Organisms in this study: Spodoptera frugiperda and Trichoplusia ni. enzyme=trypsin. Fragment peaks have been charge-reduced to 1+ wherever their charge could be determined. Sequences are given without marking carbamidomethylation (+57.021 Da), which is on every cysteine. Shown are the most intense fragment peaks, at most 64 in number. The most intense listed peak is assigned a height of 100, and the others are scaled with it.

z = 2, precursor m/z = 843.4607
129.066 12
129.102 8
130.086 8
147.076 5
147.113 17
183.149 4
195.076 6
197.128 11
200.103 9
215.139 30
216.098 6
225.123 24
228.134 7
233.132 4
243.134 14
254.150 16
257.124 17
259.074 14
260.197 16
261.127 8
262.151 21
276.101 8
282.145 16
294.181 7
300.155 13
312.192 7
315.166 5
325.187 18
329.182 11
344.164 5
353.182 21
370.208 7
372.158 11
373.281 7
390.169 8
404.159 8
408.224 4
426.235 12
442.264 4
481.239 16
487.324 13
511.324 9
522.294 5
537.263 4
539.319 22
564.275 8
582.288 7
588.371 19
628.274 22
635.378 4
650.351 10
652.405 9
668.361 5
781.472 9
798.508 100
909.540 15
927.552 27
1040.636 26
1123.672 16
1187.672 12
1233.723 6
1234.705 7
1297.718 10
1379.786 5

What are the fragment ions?
mz,ion
129.07,int. GA
129.10,y1-H2O+
130.09,y1-NH3+
147.11,y1+
200.10,int. AQ
215.14,a2+
216.10,int. TN
225.12,b2-H2O+
228.13,int. NL
233.13,int. M[Oxidation]L-CO
243.13,b2+
257.12,int. GAQ
260.20,y2+
261.13,int. M[Oxidation]L
276.10,int. QM[Oxidation]
282.15,b3-H2O+
294.18,int. PLT-H2O
300.16,b3+
312.19,int. PLT
329.18,int. LTN
353.18,b4-H2O+
370.21,int. LGAQ
372.16,int. M[Oxidation]LE-H2O
373.28,y3+
390.17,int. M[Oxidation]LE
404.16,int. GAQM[Oxidation]
426.24,int. PLTN
442.26,int. LTNL
481.24,b5-H2O+
487.32,y4+
539.32,int. PLTNL
582.29,b6-CH4SO+
588.37,y5+
628.27,b6-H2O+
652.41,int. PLTNLL
798.51,y7+
909.54,y8-H2O+
927.55,y8+
1040.64,y9+
1123.67,y10-CH4SO+
1187.67,y10+
1297.72,y11-H2O+
1379.79,y13-CH4SO+

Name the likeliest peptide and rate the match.
ELGAQM[Oxidation]LEPLTNLLK, almost certain

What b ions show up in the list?
b2 and b3.

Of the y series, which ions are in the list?
y1, y2, y3, y4, y5, y7, y8, y9 and y10.

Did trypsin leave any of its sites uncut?
No site was missed.